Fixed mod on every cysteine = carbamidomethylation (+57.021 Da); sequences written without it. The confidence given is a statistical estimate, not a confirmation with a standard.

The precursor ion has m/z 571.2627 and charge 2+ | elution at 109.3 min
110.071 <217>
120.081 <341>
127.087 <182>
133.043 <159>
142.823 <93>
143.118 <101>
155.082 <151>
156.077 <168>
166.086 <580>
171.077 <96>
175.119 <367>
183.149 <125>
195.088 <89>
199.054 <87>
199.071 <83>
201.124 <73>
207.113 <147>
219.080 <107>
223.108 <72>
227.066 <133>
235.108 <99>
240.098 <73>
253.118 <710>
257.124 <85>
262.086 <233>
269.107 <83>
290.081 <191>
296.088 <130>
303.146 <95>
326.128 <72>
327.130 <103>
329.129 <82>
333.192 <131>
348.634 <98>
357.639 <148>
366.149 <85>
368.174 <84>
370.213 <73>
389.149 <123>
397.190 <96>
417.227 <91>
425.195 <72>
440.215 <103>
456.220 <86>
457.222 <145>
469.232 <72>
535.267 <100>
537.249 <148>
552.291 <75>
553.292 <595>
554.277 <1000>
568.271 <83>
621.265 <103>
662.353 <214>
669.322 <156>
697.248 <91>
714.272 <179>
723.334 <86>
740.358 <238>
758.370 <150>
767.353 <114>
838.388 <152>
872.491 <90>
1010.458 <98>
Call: QQSLETAMSF
Confidence: 0.90
Competing matches: none found
Modified residues: none
Calculated mass: 1140.5121 Da
Precursor error: -1.1 ppm
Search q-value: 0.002
Source protein: Collagen alpha-3(VI) chain (COL6A3, P12111)
Measured neutral mass: 1140.511 Da
Order not shown by the fragments: S3-A7
Fragment annotation:
y1 166.086
y2 253.118
b2 257.124
b7 758.370
y2-H2O 235.108
y3-H2O 366.149
b2-NH3 240.098
b3-NH3 327.130
b4-NH3 440.215
b5-H2O 568.271
b6-H2O 669.322
b7-H2O 740.358
imm(F) 120.081

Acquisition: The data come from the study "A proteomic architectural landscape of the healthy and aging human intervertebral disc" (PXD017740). The sample under study is from Homo sapiens. Sample details: material: intervertebral disc; extract: 4M guanidine hydrochloride extract, tryptic peptides; fraction: high pH reversed-phase fraction 2. Digestion was done with trypsin. Acquisition details: instrument Orbitrap Fusion Lumos, fragmentation HCD.